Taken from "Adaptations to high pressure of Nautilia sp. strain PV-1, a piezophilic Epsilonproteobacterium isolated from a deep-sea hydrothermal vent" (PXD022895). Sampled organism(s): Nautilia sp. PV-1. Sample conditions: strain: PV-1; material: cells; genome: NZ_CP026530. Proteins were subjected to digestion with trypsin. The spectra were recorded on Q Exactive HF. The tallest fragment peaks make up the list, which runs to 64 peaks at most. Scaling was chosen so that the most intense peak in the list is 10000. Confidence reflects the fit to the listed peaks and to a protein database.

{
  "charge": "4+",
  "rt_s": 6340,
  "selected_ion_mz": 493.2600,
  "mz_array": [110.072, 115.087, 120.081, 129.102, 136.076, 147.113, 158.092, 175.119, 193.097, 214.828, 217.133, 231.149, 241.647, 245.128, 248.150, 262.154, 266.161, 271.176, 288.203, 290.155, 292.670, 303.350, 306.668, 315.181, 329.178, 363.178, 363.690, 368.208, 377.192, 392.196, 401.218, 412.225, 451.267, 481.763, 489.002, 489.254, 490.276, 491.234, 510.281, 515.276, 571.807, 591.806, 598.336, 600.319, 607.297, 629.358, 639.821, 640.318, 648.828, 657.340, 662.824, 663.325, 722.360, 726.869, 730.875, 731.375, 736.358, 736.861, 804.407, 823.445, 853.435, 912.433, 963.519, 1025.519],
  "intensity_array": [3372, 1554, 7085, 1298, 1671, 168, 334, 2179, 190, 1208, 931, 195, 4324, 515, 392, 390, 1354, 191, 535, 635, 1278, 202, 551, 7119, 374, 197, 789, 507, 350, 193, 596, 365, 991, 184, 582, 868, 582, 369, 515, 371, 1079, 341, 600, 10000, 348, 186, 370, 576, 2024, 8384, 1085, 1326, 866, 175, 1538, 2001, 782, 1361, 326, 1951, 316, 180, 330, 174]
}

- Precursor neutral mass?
  1969.011 Da, the result of (m/z minus 1.00728) times 4.

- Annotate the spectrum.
  175.119 y1 +R; 288.203 y2 +I; 451.267 y3 +Y; 598.336 y4 +F; 823.445 y6 +PQ; 412.225 y6^2+; 490.276 y7^2+ +R; 571.807 y8^2+ +Y; 600.319 y9^2+ +G; 730.875 y11^2+ +FN; 804.407 y12^2+ +F; 266.161 b2 +HK; 510.281 b4 +PF; 329.178 b5^2+ +F; 158.092 y1-17; 271.176 y2-17; 481.763 y7-17^2+; 591.806 y9-17^2+; 648.828 y10-17^2+; 722.360 y11-17^2+; 248.150 b2-18; 640.318 b5-17; 377.192 b6-18^2+; 489.002 precursor-17^4+; 657.340 precursor^3+; 217.133 int PF-28; 245.128 int PF; 392.196 int PFF; 491.234 int NGYR; 110.072 H immonium; 120.081 F immonium; 136.076 Y immonium; 489.254 precursor-17^4+ iso1; 731.375 y11^2+ iso1

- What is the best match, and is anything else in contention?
  HKPFFNGYRPQFYIR (very strong)

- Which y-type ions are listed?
  y1, y2, y3, y4, y6, y7, y8, y9, y11 and y12.